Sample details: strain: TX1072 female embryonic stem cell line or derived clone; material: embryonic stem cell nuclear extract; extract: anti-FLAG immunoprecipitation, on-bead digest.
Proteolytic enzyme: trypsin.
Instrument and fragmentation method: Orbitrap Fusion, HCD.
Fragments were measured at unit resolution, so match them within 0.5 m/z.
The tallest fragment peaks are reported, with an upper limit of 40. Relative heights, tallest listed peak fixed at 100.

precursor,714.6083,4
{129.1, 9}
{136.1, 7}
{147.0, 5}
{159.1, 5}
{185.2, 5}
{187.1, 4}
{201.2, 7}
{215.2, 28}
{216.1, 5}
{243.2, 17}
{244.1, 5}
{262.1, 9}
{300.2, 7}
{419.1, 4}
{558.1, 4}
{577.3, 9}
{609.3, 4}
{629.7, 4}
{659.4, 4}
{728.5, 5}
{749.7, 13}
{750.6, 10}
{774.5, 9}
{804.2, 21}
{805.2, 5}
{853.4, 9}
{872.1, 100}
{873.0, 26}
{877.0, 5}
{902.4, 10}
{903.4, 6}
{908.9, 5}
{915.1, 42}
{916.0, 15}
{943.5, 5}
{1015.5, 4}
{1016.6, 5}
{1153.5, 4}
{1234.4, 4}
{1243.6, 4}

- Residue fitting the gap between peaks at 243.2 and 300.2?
  Gap of 57.0 observed, consistent with residue mass 57.0 for glycine (G).

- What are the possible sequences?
  LEGFYGERFGEDVLEVIKDSNPVDK
How sure: high

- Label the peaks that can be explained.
  872.1 y23+++; 915.1 y24+++; 215.2 a2; 804.2 y21+++; 243.2 b2; 749.7 y20+++; 902.4 y8; 129.1 y1-H2O; 774.5 y7; 262.1 y2; 136.1 Y immonium; 300.2 b3; 903.4 y8 M+1; 728.5 y13++; 147.0 y1; 943.5 y17-H2O++; 1243.6 y11; 1015.5 y9; 659.4 y6

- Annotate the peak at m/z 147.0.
  m/z 147.0 is due to y1, that is, the last residue (K), charge 1+.

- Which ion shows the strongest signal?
  For m/z 872.1, the assignment is y23+++: the last 23 residues (GFYGERFGEDVLEVIKDSNPVDK), charge 3+.

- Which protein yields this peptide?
  Dedicator of cytokinesis protein 7 (Dock7, Q8R1A4), residues 1867 to 1891.